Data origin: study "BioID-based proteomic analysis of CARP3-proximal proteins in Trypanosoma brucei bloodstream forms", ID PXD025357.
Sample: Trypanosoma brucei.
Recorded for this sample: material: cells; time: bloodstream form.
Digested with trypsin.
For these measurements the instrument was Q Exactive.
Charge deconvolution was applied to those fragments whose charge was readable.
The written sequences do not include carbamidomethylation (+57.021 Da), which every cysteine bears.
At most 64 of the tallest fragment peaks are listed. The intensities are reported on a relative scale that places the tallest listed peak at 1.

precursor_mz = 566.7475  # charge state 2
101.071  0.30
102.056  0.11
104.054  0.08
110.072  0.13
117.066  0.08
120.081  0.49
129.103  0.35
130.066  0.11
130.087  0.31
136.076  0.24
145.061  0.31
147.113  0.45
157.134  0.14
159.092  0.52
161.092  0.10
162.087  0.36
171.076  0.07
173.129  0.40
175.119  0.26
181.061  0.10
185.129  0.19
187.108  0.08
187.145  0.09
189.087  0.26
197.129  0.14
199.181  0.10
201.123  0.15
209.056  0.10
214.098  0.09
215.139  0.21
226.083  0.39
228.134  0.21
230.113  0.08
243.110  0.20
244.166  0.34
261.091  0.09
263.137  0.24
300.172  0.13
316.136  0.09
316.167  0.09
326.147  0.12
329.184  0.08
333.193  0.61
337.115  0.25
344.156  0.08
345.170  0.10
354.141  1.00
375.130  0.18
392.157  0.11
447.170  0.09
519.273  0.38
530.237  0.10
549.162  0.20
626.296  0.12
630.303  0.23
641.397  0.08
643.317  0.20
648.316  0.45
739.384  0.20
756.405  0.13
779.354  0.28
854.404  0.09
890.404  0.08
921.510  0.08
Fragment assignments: [(147.11, "y1 +K"), (333.19, "y2 +W"), (519.27, "y3 +W"), (648.32, "y4 +E"), (779.35, "y5 +M"), (226.08, "b2 +(pyro)-QN"), (354.14, "b3 +Q"), (129.10, "y1-H2O"), (130.09, "y1-NH3"), (316.17, "y2-NH3"), (630.30, "y4-H2O"), (209.06, "b2-NH3"), (337.12, "b3-NH3"), (326.15, "a3"), (447.17, "int(MEW)"), (101.07, "imm Q"), (102.06, "imm E"), (104.05, "imm M"), (159.09, "imm W")]
Match: (pyro)-QNQMEWWK
Probability correct: 99%
Chemical formula: C52H69N13O14S
Theoretical neutral mass: 1131.4808 Da
Bond coverage: 6 of 7
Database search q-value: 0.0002
Source protein: Nuclear migration protein nudC (Tb07.5F10.150, Q57UQ9)
Precursor neutral mass: 1131.480 Da
Order taken from the database: Q1-N2